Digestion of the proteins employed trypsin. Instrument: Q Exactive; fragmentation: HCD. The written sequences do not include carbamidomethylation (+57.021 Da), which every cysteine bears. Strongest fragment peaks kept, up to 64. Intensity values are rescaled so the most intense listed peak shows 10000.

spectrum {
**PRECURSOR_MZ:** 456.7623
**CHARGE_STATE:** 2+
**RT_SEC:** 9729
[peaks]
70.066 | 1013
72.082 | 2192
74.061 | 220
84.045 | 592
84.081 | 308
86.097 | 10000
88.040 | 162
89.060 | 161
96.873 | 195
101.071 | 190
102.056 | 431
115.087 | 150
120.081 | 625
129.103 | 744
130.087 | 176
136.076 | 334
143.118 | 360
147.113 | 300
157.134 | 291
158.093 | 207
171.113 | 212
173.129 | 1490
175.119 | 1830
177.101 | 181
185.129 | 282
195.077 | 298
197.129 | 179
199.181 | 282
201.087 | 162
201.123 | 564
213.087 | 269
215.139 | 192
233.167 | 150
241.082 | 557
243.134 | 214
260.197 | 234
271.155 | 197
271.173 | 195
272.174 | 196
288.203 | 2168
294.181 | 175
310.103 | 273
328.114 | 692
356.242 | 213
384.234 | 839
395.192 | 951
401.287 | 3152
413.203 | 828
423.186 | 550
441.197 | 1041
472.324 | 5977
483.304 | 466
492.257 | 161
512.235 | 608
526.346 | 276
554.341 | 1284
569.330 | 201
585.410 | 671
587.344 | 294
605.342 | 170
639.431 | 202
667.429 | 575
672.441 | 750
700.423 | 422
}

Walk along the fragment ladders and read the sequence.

Precursor m/z 456.7623, charge 2+, neutral mass 911.510 Da.

The y-ion series, read from the C-terminus, with a start of 19.018 (water plus a proton):
y1 175.119: +156.101 = R
y2 288.203: +113.084 = L/I
y3 401.287: +113.084 = L/I
y4 472.324: +71.037 = A
y5 585.410: +113.086 = L/I
y6 672.441: +87.031 = S
MH+ - last y ion: 240.08 = residues not identified by this step

b ions read from the N-terminal end; the starting point is a proton (1.007):
b(n) 241.082: +240.075 = residues not identified by this step
b(n) 328.114: +87.032 = S
b(n) 441.197: +113.083 = L/I
b(n) 512.235: +71.038 = A
How far from the last b ion to MH+ minus water? 382.27 = residues not identified by this step

Reading, N- to C-terminus: [gap 240.075]SLALLR (unresolved stretches are given as masses). Each L may be isoleucine.

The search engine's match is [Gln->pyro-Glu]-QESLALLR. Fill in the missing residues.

240.075 Da is [Gln->pyro-Glu]-QE, whose residues add up to 240.075.
The whole peptide comes to 911.508 Da, against 911.510 measured.

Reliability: high, 99%
Peaks accounted for:
ion	m/z
a1	84.045
imm L/I	86.097
imm Q	101.071
imm E	102.056
LA-CO internal	157.134
y1-NH3	158.093
SL-CO internal	173.129
y1	175.119
LA internal	185.129
SL internal	201.123
a2	213.087
b2	241.082
y2	288.203
b3-H2O	310.103
b3	328.114
y3	401.287
a4	413.203
b4-H2O	423.186
b4	441.197
y4	472.324
b5	512.235
y5	585.410
y6	672.441